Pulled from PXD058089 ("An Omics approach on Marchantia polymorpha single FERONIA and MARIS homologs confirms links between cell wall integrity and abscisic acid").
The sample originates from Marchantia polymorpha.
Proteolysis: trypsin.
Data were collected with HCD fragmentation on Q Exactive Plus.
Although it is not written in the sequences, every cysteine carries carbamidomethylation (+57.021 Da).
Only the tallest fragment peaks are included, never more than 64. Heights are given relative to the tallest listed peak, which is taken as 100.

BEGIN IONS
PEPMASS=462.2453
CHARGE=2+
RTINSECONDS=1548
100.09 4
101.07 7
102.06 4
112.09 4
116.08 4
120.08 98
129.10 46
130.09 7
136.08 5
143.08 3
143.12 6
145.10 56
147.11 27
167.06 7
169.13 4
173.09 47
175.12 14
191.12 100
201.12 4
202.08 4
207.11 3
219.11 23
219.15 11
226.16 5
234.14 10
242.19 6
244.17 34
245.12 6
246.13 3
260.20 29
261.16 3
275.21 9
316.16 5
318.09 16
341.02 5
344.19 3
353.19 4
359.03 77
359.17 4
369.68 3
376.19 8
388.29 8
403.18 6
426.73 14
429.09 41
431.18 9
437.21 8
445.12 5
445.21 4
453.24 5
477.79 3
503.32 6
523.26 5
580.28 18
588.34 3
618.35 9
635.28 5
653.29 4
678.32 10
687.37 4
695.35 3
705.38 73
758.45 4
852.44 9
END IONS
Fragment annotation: 147.11 -> y1, 275.21 -> y2, 388.29 -> y3, 503.32 -> y4, 618.35 -> y5, 705.38 -> y6, 353.19 -> y6^2, 852.44 -> y7, 426.73 -> y7^2, 219.11 -> b2, 129.10 -> y1-H2O, 130.09 -> y1-NH3, 687.37 -> y6-H2O, 344.19 -> y6-H2O^2, 191.12 -> a2, 453.24 -> precursor-H2O^2, 242.19 -> LK internal, 318.09 -> SDD internal, 431.18 -> SDDL internal, 120.08 -> immonium F
ID: AFSDDLKK, 99%
Modified residues: none; Formula: C41H66N10O14; Calculated mass: 922.4760 Da; Matched intensity: 49%; Backbone bonds with an ion: 7 of 7